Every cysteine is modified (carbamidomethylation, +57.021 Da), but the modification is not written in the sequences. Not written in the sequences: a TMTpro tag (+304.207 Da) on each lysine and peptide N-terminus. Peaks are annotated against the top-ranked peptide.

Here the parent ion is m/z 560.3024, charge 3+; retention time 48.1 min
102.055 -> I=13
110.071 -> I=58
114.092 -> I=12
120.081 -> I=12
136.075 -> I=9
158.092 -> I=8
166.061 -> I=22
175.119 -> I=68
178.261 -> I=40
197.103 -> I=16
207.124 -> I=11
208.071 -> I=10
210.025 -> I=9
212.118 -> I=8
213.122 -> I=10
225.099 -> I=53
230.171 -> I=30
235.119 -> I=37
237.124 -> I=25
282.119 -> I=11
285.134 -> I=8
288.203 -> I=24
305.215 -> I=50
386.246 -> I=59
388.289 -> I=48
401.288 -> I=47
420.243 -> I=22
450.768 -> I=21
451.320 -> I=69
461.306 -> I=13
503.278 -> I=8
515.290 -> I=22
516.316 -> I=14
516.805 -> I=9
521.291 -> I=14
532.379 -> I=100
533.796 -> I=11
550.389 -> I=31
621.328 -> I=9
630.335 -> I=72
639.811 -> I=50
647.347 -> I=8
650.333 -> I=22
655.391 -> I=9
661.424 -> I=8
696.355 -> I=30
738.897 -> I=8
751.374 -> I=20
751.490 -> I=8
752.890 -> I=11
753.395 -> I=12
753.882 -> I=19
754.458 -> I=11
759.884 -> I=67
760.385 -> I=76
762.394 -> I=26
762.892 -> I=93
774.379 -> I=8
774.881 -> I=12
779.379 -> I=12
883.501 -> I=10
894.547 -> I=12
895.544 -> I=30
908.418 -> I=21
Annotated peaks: 630.335 y10^2; 175.119 y1; 386.246 y6^2; 305.215 tag ion; 639.811 b8^2; 401.288 y3; 696.355 b9^2; 288.203 y2; 515.290 y8^2; 650.333 b3; 420.243 b1; 908.418 b5; 450.768 y7^2; 521.291 b2; 516.316 y4; 102.055 imm E; 779.379 b4; 753.395 b10^2 13C; 754.458 y6-NH3; 752.890 b10^2; 883.501 y7-NH3; 655.391 y5-NH3; 621.328 y10-H2O^2; 158.092 y1-NH3; 503.278 b2-H2O
Likeliest peptide: DTEEEVRDIIR (99%)
Mass error: -0.3 ppm; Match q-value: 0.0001; Protein match: Ryanodine receptor 2 (Ryr2, E9Q401); Location: 3499-3509; Protein's organism: Mus musculus; Neutral mass: 1677.885 Da

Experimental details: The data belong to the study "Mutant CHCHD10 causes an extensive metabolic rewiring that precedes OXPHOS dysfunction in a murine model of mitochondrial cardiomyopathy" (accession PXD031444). The sample was taken from Mus musculus. Sample conditions: material: heart. Protease used: trypsin. The peptide ions were fragmented by HCD; the mass spectrometer was Orbitrap Fusion Lumos.